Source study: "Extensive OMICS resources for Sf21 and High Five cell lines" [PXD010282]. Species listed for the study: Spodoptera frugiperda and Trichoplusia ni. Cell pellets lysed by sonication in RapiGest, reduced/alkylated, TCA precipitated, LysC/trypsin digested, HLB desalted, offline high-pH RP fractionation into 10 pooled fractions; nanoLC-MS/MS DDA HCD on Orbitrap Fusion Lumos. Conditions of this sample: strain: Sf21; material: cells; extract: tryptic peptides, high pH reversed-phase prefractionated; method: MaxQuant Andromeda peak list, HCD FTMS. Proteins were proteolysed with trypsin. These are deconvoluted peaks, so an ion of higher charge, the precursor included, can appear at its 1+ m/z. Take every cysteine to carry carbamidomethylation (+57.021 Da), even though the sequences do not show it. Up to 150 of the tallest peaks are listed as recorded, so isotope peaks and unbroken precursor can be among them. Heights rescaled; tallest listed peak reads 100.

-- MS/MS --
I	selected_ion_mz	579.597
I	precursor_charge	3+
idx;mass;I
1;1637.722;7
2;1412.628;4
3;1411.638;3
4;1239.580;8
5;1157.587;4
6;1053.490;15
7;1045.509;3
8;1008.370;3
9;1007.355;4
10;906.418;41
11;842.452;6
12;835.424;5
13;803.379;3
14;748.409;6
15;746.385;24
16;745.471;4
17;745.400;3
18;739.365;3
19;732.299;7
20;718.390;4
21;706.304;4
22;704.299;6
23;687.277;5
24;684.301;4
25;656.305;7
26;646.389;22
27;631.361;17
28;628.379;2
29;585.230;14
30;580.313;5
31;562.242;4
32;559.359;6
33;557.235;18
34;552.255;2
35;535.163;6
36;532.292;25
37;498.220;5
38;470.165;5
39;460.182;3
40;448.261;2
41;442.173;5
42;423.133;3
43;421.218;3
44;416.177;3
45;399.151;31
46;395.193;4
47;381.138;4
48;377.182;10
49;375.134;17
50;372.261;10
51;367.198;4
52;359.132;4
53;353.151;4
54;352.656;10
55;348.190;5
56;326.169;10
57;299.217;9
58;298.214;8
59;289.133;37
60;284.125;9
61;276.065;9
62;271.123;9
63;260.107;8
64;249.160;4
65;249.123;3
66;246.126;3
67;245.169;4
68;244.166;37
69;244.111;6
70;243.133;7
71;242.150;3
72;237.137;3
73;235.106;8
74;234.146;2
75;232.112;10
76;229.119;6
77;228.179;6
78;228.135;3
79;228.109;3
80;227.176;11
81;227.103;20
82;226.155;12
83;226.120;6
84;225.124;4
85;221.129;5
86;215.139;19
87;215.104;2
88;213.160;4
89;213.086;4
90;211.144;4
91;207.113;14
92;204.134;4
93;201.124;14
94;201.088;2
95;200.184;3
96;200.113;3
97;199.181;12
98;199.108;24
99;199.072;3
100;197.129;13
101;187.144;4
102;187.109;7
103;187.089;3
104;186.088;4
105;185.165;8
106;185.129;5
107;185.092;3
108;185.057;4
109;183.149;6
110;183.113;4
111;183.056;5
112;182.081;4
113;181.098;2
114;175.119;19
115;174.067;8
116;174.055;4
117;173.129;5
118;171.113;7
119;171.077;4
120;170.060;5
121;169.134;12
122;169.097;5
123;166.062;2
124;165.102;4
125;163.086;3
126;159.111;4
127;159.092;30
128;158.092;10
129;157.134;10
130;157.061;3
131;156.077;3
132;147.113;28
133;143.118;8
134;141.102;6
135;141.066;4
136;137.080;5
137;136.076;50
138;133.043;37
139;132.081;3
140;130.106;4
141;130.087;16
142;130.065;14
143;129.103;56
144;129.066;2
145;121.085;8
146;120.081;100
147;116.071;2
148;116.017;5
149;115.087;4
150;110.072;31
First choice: VPEGDWFCDVCKPK - 99%
PTMs: only the fixed ones
Chemical formula: C77H113N19O23S2
Calculated monoisotopic mass: 1735.7698 Da
Bond coverage: 12 of 13
Observed mass: 1735.769 Da
Residues the ladder does not order: G4-D5
Ions assigned: [(147.113, "y(1)"), (244.166, "y(2)"), (372.261, "y(3)"), (532.292, "y(4)"), (631.361, "y(5)"), (746.385, "y(6)"), (906.418, "y(7)"), (1053.490, "y(8)"), (706.304, "y(11)^2"), (1637.722, "y(13)"), (197.129, "b(2)"), (326.169, "b(3)"), (498.220, "b(5)"), (684.301, "b(6)"), (129.103, "y(1)-18"), (130.087, "y(1)-17"), (226.155, "y(2)-18"), (169.134, "a(2)"), (656.305, "a(6)"), (284.125, "internal-PEG"), (359.132, "internal-GDW"), (375.134, "internal-CDV"), (399.151, "internal-PEGD"), (423.133, "internal-FCD"), (535.163, "internal-CDVC"), (585.230, "internal-PEGDW"), (732.299, "internal-PEGDWF"), (120.081, "imm F"), (133.043, "imm C(cam)"), (159.092, "imm W"), (121.085, "imm F isotope"), (130.106, "y(1)-18 isotope"), (245.169, "y(2) isotope")]